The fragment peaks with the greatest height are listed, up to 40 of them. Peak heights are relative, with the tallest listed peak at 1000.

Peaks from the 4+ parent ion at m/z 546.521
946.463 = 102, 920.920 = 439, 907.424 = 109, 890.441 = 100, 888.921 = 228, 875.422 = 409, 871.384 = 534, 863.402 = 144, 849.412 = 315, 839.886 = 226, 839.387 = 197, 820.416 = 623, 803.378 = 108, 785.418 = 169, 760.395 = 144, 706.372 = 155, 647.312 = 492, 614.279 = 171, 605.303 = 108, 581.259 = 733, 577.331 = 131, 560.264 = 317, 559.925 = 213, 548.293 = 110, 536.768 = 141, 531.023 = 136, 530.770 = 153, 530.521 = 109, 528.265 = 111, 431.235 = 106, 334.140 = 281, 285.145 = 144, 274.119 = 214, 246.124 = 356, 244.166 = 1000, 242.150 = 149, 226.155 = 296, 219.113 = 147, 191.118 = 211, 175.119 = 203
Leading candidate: HGKYM[+15.9949]AC[+57.0215]C[+57.0215]LLYRGDVVPK, 0.60; another sequence or form, 0.40
Precursor neutral mass: 2182.055 Da
Annotated peaks:
226.155,y2-H2O
244.166,y2
530.521,prec-CH4SO++++
530.770,prec-CH4SO++++ isotope
531.023,prec-CH4SO++++ 2nd isotope
581.259,b14+++
614.279,b15+++
849.412,y14++
871.384,b14++
920.920,b15++
Probably mixed in: FADLSEAANR, charge 2, m/z 547.27; its peaks: y1 175.119, b2 219.113, b3 334.140, y4 431.235, y6 647.312, y7 760.395, y8 875.422, y9 946.463

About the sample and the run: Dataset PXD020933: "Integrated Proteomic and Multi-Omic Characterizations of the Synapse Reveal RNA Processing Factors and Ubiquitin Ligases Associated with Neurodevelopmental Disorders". Organisms in this study: Homo sapiens and Mus musculus. Sample details: strain: hiPSC-derived induced neurons; material: induced neurons; time: 3 weeks; extract: postsynaptic density fraction. Protease: trypsin. Acquisition details: instrument Q Exactive, fragmentation HCD.